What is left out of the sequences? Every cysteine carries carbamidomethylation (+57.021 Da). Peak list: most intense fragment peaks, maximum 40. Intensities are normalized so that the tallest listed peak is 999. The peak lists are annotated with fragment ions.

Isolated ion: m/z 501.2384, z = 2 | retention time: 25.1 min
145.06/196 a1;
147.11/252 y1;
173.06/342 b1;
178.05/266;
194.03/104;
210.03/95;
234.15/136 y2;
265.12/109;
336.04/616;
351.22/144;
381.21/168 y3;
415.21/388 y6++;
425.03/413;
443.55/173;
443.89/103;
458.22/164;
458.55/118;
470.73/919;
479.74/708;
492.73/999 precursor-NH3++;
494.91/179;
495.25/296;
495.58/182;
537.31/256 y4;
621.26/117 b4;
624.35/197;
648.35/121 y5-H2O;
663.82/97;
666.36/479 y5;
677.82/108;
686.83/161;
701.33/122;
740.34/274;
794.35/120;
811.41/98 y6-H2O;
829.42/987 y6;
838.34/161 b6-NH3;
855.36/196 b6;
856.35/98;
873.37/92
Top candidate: [Carbamyl]-EYERFSK (prob. 90%)
Chemical formula: C44H64N12O15; Calculated mass: 1000.4614 Da; Precursor mass error: +0.8 ppm; Intensity explained: 46%; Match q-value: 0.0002; Observed mass: 1000.462 Da; Order not fixed by the main ion series: none

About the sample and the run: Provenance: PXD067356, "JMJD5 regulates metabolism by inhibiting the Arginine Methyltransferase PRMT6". Species listed for the study: Homo sapiens and Mus musculus. Sample details: genotype: JMJD5 wild type. The digestion used trypsin. Instrument = Orbitrap Fusion Lumos; fragmentation = HCD.